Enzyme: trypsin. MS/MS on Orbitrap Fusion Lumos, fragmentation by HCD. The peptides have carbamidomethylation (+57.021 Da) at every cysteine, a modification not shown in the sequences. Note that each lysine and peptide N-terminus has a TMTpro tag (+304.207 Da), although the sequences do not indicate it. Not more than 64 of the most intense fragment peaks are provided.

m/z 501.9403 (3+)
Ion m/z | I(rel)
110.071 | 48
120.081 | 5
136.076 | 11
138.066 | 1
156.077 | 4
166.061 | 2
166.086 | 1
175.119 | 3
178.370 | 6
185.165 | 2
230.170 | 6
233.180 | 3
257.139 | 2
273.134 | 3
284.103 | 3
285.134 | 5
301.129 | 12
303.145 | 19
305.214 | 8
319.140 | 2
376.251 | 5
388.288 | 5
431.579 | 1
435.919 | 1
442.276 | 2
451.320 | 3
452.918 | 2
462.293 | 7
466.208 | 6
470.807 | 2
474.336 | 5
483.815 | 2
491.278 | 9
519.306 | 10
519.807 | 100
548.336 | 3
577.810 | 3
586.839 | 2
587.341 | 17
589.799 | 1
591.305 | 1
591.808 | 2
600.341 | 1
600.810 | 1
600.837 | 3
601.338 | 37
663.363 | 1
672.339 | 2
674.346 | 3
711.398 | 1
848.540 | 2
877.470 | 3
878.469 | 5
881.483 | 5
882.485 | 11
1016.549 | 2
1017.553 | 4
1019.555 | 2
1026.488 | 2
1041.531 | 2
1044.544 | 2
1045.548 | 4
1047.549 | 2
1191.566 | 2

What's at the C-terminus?
F (phenylalanine).

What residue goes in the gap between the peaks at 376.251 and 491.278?
The gap amounts to 115.027; the matching residue is aspartate (D) at residue mass 115.027.

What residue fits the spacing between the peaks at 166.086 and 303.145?
Between the peaks lies a gap of 137.059, matching histidine (H), for which the residue mass is 137.059.

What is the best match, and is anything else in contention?
* ADKDYHF (very strong)

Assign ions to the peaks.
y1 (166.086) | y2 (303.145) | y3 (466.208) | b1 (376.251) | b2 (491.278) | b3^2 (462.293) | b4^2 (519.807) | b5^2 (601.338) | y2-18 (285.134) | int(YH-28) (273.134) | int(YH) (301.129) | int(DK) (548.336) | int(DKD) (663.363) | int(KDY) (711.398) | imm H (110.071) | imm F (120.081) | imm Y (136.076) | tag ion (305.214)

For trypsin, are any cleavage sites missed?
The missed-cleavage count is 1, with no cut after K3.

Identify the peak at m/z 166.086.
The ion observed at m/z 166.086 is y1. It represents the last residue (F), charge 1+.

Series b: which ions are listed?
b1, b2, b3, b4 and b5.

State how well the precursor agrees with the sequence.
With a calculated m/z of 501.9411, the error comes to -1.6 ppm.